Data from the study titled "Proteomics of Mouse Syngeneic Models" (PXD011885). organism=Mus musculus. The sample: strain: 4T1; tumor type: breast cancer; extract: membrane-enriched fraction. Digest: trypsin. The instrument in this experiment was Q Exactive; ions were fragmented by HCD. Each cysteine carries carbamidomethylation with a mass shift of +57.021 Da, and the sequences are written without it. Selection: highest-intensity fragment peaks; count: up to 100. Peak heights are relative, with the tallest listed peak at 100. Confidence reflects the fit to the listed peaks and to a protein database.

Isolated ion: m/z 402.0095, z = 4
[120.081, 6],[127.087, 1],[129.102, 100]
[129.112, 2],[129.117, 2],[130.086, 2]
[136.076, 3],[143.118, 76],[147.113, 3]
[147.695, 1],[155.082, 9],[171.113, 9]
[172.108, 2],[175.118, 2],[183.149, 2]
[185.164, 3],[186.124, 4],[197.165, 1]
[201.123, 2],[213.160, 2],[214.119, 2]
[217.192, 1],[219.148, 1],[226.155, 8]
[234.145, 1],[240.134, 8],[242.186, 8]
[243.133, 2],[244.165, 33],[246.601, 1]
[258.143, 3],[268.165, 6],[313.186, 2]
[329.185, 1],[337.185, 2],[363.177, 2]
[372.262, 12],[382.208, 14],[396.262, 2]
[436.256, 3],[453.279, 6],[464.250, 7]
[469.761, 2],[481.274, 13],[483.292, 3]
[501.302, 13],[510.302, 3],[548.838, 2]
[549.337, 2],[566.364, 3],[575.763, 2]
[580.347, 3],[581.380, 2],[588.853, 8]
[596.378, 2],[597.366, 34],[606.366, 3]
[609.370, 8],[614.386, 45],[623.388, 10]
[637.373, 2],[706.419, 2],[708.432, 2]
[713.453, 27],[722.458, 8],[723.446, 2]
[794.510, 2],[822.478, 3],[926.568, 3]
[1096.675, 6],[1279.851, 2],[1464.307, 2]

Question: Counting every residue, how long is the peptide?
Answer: Peptide length = 15 residues.

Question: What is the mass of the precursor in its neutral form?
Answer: The calculation (m/z − 1.00728) × 4 returns 1604.009 Da.

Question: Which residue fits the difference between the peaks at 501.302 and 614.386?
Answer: Spacing 113.084 -> leucine or isoleucine (L/I), residue mass 113.084.

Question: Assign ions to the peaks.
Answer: 147.113: y1 +K | 244.165: y2 +P | 372.262: y3 +K | 501.302: y4 +E | 614.386: y5 +L | 713.453: y6 +V | 926.568: y8 +NV | 1096.675: y10 +GL | 548.838: y10^2 | 597.366: y11^2 +P | 171.113: b2 +GL | 566.364: b6 | 129.102: y1-H2O | 130.086: y1-NH3 | 226.155: y2-H2O | 483.292: y4-H2O | 596.378: y5-H2O | 794.510: y7-H2O | 588.853: y11-NH3^2 | 549.337: b6-NH3 | 143.118: a2 | 127.087: int. PG-CO | 155.082: int. PG | 185.164: int. VL-CO | 186.124: int. NV-CO | 213.160: int. VL | 214.119: int. NV | 240.134: int. EK-H2O | 242.186: int. LK | 243.133: int. LE | 258.143: int. EK | 268.165: int. PGL | 313.186: int. NVV | 382.208: int. PGLN | 396.262: int. LKPG | 481.274: int. PGLNV | 580.347: int. PGLNVV

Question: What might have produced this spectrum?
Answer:
1) GLLKPGLNVVLEKPK, 0.99

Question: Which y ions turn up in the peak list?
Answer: y1, y2, y3, y4, y5, y6, y8, y10 and y11.